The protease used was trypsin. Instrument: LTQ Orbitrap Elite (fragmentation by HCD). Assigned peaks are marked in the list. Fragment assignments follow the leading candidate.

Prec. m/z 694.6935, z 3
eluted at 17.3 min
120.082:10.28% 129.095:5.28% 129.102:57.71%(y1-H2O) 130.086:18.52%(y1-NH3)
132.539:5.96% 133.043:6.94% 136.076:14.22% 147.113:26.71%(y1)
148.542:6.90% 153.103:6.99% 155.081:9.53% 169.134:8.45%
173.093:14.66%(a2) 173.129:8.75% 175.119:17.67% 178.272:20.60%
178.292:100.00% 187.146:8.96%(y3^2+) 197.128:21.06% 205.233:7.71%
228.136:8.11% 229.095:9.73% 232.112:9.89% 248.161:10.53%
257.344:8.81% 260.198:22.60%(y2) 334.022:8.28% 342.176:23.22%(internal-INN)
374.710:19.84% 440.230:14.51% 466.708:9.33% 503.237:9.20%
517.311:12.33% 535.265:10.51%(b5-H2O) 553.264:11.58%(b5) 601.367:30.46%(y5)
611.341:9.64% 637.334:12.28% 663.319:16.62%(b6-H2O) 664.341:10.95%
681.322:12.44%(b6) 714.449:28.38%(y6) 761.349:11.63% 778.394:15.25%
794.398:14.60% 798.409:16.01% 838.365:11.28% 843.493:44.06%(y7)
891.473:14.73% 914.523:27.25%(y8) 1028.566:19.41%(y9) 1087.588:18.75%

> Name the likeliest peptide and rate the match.
EASHKQIMENAEINNIIK 99%

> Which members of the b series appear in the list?
b5 and b6.